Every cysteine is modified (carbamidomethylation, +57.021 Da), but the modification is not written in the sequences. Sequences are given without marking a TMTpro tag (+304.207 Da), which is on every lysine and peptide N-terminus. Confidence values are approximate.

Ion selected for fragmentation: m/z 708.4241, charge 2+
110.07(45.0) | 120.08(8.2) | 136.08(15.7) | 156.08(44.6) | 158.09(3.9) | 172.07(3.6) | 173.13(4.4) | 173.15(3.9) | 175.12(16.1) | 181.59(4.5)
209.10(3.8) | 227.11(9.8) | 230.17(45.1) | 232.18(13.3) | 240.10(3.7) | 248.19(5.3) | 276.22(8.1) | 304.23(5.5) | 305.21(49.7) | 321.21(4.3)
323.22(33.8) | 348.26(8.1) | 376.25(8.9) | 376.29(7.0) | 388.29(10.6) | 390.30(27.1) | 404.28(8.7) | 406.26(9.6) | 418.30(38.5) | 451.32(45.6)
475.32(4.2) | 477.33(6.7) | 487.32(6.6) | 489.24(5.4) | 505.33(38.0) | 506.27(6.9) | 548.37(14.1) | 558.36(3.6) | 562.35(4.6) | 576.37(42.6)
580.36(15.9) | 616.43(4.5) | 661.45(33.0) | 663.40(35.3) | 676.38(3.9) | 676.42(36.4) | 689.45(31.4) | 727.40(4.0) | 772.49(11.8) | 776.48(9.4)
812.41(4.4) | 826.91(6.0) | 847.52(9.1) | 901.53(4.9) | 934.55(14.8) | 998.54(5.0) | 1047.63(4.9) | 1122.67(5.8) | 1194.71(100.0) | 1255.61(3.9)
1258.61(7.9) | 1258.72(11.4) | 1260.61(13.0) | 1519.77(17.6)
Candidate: LSAIM[Oxidation]EK (confidence 99%)
Formula: C50[13C]14H112N10[15N]4O18S | Mass error: -1.0 ppm | Matched intensity: 48% | Bonds covered: 6 of 6 | Source protein: Adenylate kinase isoenzyme 1 (Ak1, Q9R0Y5) | Neutral mass: 1414.834 Da | Stretches of unproven order: none
Ions assigned: 305.21 is intact tag | 390.30 is a1 | 418.30 is b1 | 451.32 is y1 | 477.33 is a2 | 487.32 is b2-H2O | 505.33 is b2 | 548.37 is a3 | 558.36 is b3-H2O | 562.35 is y2-H2O | 576.37 is b3 | 580.36 is y2 | 661.45 is a4 | 663.40 is y3-CH4SO | 676.42 is precursor-CH4SO(2+) | 689.45 is b4 | 727.40 is y3 | 772.49 is b5-CH4SO | 776.48 is y4-CH4SO | 847.52 is y5-CH4SO | 901.53 is b6-CH4SO | 934.55 is y6-CH4SO | 998.54 is y6

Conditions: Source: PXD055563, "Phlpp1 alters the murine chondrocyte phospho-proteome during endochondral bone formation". The biological source of the sample is Mus musculus. Sample details: material: chondrocytes; extract: total protein (unenriched); fraction: 11. Enzyme: trypsin. MS/MS acquired on Orbitrap Fusion Lumos.